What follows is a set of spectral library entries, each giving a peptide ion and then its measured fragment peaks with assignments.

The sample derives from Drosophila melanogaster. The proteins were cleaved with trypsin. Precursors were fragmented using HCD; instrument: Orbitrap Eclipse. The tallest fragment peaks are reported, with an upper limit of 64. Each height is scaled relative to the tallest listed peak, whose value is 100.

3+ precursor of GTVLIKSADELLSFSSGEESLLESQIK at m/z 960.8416
<pre>
159.091:62
169.097:27
173.128:41
175.119:40
181.615:47
183.112:43
183.149:39
197.128:27
199.180:30
200.139:33
201.123:46
211.144:57
216.098:40
226.082:87
228.134:57
235.107:31
240.134:74 = b3-H2O
242.150:35
244.092:60
258.144:34 = b3
270.145:31
299.170:28
329.192:42
363.166:36
371.229:53 = b4
391.161:74
403.145:31 = int SADE
412.182:26
475.287:95 = y4
490.230:37
564.317:33 = b11(2+)
604.329:85 = y5
644.324:32
696.378:32
717.413:68 = y6
750.359:29
757.409:47
774.377:61
828.123:47
870.492:27
889.404:59
917.527:66 = y8
967.456:46
986.556:77 = a10
1002.483:26
1003.487:28
1014.544:80 = b10
1046.569:44 = y9
1082.016:42
1127.626:100 = b11
1165.545:33
1166.552:62
1195.078:64
1232.634:99 = y11
1240.712:52 = b12
1241.690:45
1245.113:36
1294.663:30
1309.725:44 = b13-H2O
1319.664:86 = y12
1406.699:96 = y13
1553.764:43 = y14
1640.797:36 = y15
1641.793:41 = y15 iso1
</pre>
Match confidence: very strong

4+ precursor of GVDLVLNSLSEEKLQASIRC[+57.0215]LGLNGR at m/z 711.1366
<pre>
157.097:24 = b2
173.128:6 = int SL-CO
183.113:5 = int SL-H2O
185.165:18 = int LV-CO
200.139:6 = int LN-CO
201.123:32 = int SL
202.082:5 = int NS
213.160:13 = int LV
223.144:5
228.134:11 = int LN
229.118:35 = int DL
272.124:78 = b3
297.156:10 = int LNS-H2O
315.166:14 = int LNS
326.171:6
328.187:26 = int VDL
340.186:5
357.214:23 = a4
371.193:4
385.208:38 = b4
438.271:4
439.255:6
451.279:4
456.282:11 = a5
484.276:14 = b5
498.292:4
573.315:5 = y10(2+)
608.833:12 = y11(2+)
644.341:14 = y17(3+)
672.861:19 = y12(2+)
682.037:9 = y18(3+)
682.370:13 = y18(3+) iso1
705.044:6
706.884:5 = precursor-NH3(4+)
729.403:28 = y13(2+)
737.715:5
743.057:6
743.388:15
749.061:58 = y20(3+)
775.077:4
780.753:6
781.084:21
786.756:99 = y21(3+)
793.450:23 = y14(2+)
814.107:9
819.778:45 = y22(3+)
857.476:9 = y23(3+)
857.972:27 = y15(2+)
890.145:6
895.815:21 = y24(3+)
922.493:30 = y16(2+)
957.003:5 = y17-H2O(2+)
957.502:9 = y17-NH3(2+)
966.009:100 = y17(2+)
1022.550:31 = y18(2+)
1057.062:4 = y19-H2O(2+)
1057.556:6 = y19-NH3(2+)
1066.066:45 = y19(2+)
1114.578:14 = y20-NH3(2+)
1123.088:53 = y20(2+)
1128.577:5
1171.118:8 = y21-NH3(2+)
1179.630:27 = y21(2+)
1229.665:5
</pre>
Match confidence: very strong